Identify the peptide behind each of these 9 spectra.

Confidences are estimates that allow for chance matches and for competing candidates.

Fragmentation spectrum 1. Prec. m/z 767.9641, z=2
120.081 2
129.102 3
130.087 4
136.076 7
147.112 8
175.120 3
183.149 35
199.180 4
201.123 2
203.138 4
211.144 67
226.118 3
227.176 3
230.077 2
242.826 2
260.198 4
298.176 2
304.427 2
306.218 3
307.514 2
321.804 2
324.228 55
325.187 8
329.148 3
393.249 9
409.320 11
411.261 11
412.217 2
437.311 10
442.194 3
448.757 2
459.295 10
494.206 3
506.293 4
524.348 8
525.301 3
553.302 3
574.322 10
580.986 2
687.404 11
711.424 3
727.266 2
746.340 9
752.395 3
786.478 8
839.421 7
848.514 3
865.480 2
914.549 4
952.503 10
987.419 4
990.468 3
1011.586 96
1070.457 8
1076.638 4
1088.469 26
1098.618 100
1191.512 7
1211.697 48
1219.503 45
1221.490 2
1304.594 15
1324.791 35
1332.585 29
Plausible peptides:
- LPLISPQVLDQAIK [high]
Monoisotopic mass: 1533.9130 Da
Mass error: +0.4 ppm
Neutral mass: 1533.914 Da
Order not fixed by the main ion series: P6-Q7, Q11-A12
Fragment matches: y1-H2O at 129.102, y1-NH3 at 130.087, y1 at 147.112, a2 at 183.149, int(LI-CO) at 199.180, int(IS) at 201.123, b2 at 211.144, int(PQ) at 226.118, int(LI) at 227.176, y2 at 260.198, int(ISP) at 298.176, b3-H2O at 306.218, b3 at 324.228, int(PQV) at 325.187, a4 at 409.320, int(PLIS) at 411.261, int(SPQV) at 412.217, b4 at 437.311, y8-H2O^2+ at 448.757, y4 at 459.295, y9^2+ at 506.293, b5 at 524.348, int(PQVLD) at 553.302, y5 at 574.322, y6 at 687.404, y13^2+ at 711.424, y7 at 786.478, b8 at 848.514, y9 at 1011.586, b10 at 1076.638, y10 at 1098.618, y11 at 1211.697, y12 at 1324.791

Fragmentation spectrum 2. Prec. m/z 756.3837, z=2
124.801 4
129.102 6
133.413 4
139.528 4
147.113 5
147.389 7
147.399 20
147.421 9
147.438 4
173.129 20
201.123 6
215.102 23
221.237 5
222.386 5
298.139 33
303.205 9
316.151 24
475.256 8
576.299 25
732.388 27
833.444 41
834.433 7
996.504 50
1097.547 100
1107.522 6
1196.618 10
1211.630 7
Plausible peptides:
- VDTVTYTGVTGDGVK [high]
Monoisotopic mass: 1510.7515 Da
Mass error: +0.9 ppm
Neutral mass: 1510.753 Da
Order not fixed by the main ion series: V1-D2, G8-V9, G11-D12, G13-V14
Fragment matches: y1-H2O at 129.102, y1 at 147.113, int(TV-CO) at 173.129, int(TV) at 201.123, b2 at 215.102, b3-H2O at 298.139, y3 at 303.205, b3 at 316.151, y5 at 475.256, y6 at 576.299, y8 at 732.388, y9 at 833.444, y10 at 996.504, y11 at 1097.547, y12 at 1196.618

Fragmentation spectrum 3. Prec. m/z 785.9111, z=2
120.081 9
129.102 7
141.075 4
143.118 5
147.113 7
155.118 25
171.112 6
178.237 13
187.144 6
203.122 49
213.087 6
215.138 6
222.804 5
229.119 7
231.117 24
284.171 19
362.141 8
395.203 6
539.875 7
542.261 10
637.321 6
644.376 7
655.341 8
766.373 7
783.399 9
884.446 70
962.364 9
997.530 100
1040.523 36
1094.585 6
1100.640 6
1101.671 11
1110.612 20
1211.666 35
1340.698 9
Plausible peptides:
- VMETLLTQIEEHK [high]
Monoisotopic mass: 1569.8072 Da
Mass error: +0.3 ppm
Neutral mass: 1569.808 Da
Order not fixed by the main ion series: V1-M2
Fragment matches: y1-H2O at 129.102, y1 at 147.113, int(TL-CO) at 187.144, a2 at 203.122, int(TL) at 215.138, b2 at 231.117, y2 at 284.171, int(MET) at 362.141, y3-H2O at 395.203, y4 at 542.261, y5 at 655.341, y6-NH3 at 766.373, y6 at 783.399, y7 at 884.446, y8 at 997.530, y9 at 1110.612, y10 at 1211.666, y11 at 1340.698

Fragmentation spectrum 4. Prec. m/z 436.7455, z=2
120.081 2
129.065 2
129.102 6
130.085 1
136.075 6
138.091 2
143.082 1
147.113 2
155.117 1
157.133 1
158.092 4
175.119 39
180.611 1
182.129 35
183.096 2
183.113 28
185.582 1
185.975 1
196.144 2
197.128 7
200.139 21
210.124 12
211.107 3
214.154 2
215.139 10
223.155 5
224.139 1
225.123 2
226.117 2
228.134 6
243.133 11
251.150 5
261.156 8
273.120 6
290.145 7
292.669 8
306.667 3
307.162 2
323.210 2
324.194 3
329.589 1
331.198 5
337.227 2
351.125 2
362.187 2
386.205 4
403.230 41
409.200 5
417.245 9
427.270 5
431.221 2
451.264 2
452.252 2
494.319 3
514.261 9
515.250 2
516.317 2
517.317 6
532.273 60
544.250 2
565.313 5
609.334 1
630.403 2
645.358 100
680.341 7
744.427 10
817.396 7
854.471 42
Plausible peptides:
- QVLELDR [high]
Monoisotopic mass: 871.4763 Da
Mass error: +0.1 ppm
Neutral mass: 871.476 Da
Order not fixed by the main ion series: none
Fragment matches: y1-NH3 at 158.092, y1 at 175.119, a2 at 200.139, b2-H2O at 210.124, b2-NH3 at 211.107, int(LE-CO) at 215.139, int(LE-H2O) at 225.123, b2 at 228.134, int(LE) at 243.133, y2-NH3 at 273.120, y2 at 290.145, b3-H2O at 323.210, b3-NH3 at 324.194, y3-NH3 at 386.205, y3 at 403.230, b4-H2O at 452.252, y4-H2O at 514.261, y4-NH3 at 515.250, y4 at 532.273, y5 at 645.358, y6 at 744.427

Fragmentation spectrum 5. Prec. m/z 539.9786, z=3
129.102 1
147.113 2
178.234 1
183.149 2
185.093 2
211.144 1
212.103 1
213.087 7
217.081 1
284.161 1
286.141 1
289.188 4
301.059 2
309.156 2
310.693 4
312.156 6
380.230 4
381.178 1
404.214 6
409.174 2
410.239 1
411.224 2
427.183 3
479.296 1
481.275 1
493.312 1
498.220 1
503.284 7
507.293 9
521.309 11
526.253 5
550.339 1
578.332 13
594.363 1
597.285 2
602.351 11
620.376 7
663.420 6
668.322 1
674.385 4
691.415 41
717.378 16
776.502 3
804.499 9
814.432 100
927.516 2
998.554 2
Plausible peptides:
- LPPNVVAIPDVVDAAK [high]
Monoisotopic mass: 1616.9138 Da
Mass error: +0.1 ppm
Neutral mass: 1616.914 Da
Order not fixed by the main ion series: L1-P2, P3-V5
Fragment matches: y1-H2O at 129.102, y1 at 147.113, a2 at 183.149, int(PD-CO) at 185.093, b2 at 211.144, int(PN) at 212.103, int(PD) at 213.087, int(VDA) at 286.141, y3 at 289.188, int(PPN) at 309.156, int(PDV) at 312.156, y4 at 404.214, int(PNVV) at 410.239, int(PDVV) at 411.224, int(PNVVA) at 481.275, a5 at 493.312, y5 at 503.284, int(PPNVV) at 507.293, b5 at 521.309, int(PDVVD) at 526.253, int(PPNVVA) at 578.332, int(PNVVAI) at 594.363, int(PDVVDA) at 597.285, y6 at 602.351, b6 at 620.376, a7 at 663.420, b7-NH3 at 674.385, b7 at 691.415, y7 at 717.378, a8 at 776.502, b8 at 804.499, y8 at 814.432, y9 at 927.516, y10 at 998.554

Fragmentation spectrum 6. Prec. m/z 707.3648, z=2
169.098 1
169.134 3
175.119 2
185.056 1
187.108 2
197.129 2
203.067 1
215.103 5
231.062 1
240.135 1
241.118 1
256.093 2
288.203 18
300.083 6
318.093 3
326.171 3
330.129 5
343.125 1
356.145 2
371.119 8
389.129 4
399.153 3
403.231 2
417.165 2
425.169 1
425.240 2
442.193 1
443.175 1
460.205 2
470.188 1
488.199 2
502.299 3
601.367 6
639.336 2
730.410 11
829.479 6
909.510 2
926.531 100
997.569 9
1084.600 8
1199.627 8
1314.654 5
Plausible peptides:
- VDDSAPVEVVDLR [high]
Monoisotopic mass: 1412.7147 Da
Mass error: +0.2 ppm
Neutral mass: 1412.715 Da
Order not fixed by the main ion series: none
Fragment matches: int(AP) at 169.098, int(PV-CO) at 169.134, y1 at 175.119, int(DS-H2O) at 185.056, a2 at 187.108, int(PV) at 197.129, int(DS) at 203.067, b2 at 215.103, int(DD) at 231.062, y2 at 288.203, int(DDS-H2O) at 300.083, int(DDS) at 318.093, int(PVE) at 326.171, b3 at 330.129, int(DDSA) at 389.129, b4-H2O at 399.153, y3 at 403.231, b4 at 417.165, int(PVEV) at 425.240, a5 at 460.205, b5-H2O at 470.188, b5 at 488.199, y4 at 502.299, y5 at 601.367, int(PVEVVD) at 639.336, y6 at 730.410, y7 at 829.479, y8-NH3 at 909.510, y8 at 926.531, y9 at 997.569, y10 at 1084.600, y11 at 1199.627, y12 at 1314.654

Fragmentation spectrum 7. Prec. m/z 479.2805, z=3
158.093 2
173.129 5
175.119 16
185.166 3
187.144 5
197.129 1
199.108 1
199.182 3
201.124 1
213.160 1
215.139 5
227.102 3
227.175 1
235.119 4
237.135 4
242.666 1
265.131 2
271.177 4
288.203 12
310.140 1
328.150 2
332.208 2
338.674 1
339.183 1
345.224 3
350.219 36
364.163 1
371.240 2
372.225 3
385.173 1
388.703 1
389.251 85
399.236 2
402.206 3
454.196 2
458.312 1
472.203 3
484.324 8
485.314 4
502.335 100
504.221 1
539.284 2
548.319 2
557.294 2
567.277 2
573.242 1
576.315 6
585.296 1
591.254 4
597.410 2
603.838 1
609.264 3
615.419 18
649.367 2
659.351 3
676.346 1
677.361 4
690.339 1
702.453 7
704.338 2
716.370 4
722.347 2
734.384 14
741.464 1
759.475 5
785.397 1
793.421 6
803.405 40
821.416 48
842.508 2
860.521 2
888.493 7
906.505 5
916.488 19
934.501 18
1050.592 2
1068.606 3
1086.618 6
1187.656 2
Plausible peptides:
- IVHPETGSLLTLR [high]
Monoisotopic mass: 1434.8195 Da
Mass error: +0.1 ppm
Neutral mass: 1434.820 Da
Order not fixed by the main ion series: I1-V2, P4-E5
Fragment matches: y1-NH3 at 158.093, int(SL-CO) at 173.129, y1 at 175.119, a2 at 185.166, int(LT-CO) at 187.144, int(LT-H2O) at 197.129, int(PE-CO) at 199.108, int(LL-CO) at 199.182, int(SL) at 201.124, b2 at 213.160, int(LT) at 215.139, int(PE) at 227.102, int(LL) at 227.175, int(HP) at 235.119, int(VH) at 237.135, y4-H2O^2+ at 242.666, y2-NH3 at 271.177, y2 at 288.203, int(PET-H2O) at 310.140, int(PET) at 328.150, b3-H2O at 332.208, b6^2+ at 339.183, b3 at 350.219, int(HPE) at 364.163, y3-H2O at 371.240, y3-NH3 at 372.225, int(PETG) at 385.173, y3 at 389.251, b8-H2O^2+ at 402.206, int(PETGS) at 472.203, y4-H2O at 484.324, y4-NH3 at 485.314, y4 at 502.335, a5 at 548.319, b5 at 576.315, y5-H2O at 597.410, y5 at 615.419, a6 at 649.367, b6-H2O at 659.351, b6 at 677.361, y6 at 702.453, b7-H2O at 716.370, b7 at 734.384, y7-H2O at 741.464, y7 at 759.475, a8 at 793.421, b8-H2O at 803.405, b8 at 821.416, y8-H2O at 842.508, y8 at 860.521, a9 at 906.505, b9-H2O at 916.488, b9 at 934.501, y10-H2O at 1068.606, y10 at 1086.618

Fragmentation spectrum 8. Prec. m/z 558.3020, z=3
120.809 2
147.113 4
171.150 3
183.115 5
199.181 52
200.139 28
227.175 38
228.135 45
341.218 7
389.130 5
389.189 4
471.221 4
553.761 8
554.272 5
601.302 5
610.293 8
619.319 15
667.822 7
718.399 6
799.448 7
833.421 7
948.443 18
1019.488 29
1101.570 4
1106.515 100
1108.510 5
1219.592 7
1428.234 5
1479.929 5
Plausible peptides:
- LLLNISADDVHYATK [high]
Monoisotopic mass: 1671.8832 Da
Mass error: +0.6 ppm
Neutral mass: 1671.884 Da
Order not fixed by the main ion series: L3-N4, H11-T14
Fragment matches: y1 at 147.113, a2 at 199.181, int(LN-CO) at 200.139, b2 at 227.175, int(LN) at 228.135, int(LLN) at 341.218, int(SADD) at 389.130, y10^2+ at 553.761, y5-H2O at 601.302, y11^2+ at 610.293, y5 at 619.319, y6 at 718.399, y7 at 833.421, y8 at 948.443, y9 at 1019.488, y10 at 1106.515, y11 at 1219.592

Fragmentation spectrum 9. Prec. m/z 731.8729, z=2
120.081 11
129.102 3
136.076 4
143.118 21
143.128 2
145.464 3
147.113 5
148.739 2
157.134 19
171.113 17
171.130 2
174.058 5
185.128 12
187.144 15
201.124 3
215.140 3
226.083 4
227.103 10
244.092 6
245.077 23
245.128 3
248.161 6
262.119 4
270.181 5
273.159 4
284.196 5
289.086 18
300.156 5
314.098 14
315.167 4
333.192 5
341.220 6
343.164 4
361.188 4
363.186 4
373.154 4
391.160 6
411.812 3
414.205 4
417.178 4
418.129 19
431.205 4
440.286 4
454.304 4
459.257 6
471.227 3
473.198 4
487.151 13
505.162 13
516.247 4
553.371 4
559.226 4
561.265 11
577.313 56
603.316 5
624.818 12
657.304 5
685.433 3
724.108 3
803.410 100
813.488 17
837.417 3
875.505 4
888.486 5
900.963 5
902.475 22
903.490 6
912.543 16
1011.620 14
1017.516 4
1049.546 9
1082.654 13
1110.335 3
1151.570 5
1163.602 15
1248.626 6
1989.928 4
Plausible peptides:
- AVENFVPEPFWK [high]
Monoisotopic mass: 1461.7293 Da
Mass error: +1.4 ppm
Neutral mass: 1461.731 Da
Order not fixed by the main ion series: A1-V2, P7-E8, P9-F10
Fragment matches: Imm-F at 120.081, y1-H2O at 129.102, a2 at 143.118, y1 at 147.113, b2 at 171.113, b3 at 300.156, y2 at 333.192, int(VEN) at 343.164, int(NFV) at 361.188, int(ENF-H2O) at 373.154, int(ENF) at 391.160, int(PFW) at 431.205, int(PEPF) at 471.227, b5 at 561.265, y4 at 577.313, int(PEPFW) at 657.304, y6 at 803.410, y7 at 902.475, y8 at 1049.546

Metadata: Organisms in this study: Spodoptera frugiperda and Trichoplusia ni. Proteolysis was carried out with trypsin. The software merged each recognised isotope cluster into one peak at charge 1.